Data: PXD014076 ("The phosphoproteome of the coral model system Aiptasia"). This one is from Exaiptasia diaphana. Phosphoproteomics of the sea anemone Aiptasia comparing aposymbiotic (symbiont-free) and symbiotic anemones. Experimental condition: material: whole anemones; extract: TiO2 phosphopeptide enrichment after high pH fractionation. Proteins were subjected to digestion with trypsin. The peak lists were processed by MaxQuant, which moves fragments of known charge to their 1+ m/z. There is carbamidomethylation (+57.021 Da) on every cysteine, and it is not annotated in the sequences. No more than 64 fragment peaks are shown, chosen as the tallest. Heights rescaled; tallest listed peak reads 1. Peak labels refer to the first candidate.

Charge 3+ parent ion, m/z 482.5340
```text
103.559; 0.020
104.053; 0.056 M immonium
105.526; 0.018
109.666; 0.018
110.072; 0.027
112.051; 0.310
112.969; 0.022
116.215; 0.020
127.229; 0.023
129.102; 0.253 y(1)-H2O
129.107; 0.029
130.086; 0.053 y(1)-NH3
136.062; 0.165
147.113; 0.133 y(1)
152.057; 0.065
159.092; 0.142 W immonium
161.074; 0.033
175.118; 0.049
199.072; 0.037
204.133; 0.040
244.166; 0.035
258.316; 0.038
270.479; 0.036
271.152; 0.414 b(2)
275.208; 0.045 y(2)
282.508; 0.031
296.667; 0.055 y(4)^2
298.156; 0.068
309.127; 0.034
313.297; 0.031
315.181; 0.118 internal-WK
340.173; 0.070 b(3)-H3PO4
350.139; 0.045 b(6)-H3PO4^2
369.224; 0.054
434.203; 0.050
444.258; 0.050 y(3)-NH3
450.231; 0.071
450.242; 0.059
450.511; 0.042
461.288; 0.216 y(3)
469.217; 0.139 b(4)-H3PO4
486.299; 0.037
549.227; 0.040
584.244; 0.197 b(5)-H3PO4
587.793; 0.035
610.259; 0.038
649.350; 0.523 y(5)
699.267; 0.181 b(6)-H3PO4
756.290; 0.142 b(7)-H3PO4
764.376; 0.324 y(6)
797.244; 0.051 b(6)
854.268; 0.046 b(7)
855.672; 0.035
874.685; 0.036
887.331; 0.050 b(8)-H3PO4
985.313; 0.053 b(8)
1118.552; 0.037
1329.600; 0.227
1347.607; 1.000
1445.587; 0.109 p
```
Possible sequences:
#1 RNS(ph)EDDGMWKK: confident, 99%
Calculated mass: 1444.5806 Da
Precursor error: -0.3 ppm
Intensity explained: 54%
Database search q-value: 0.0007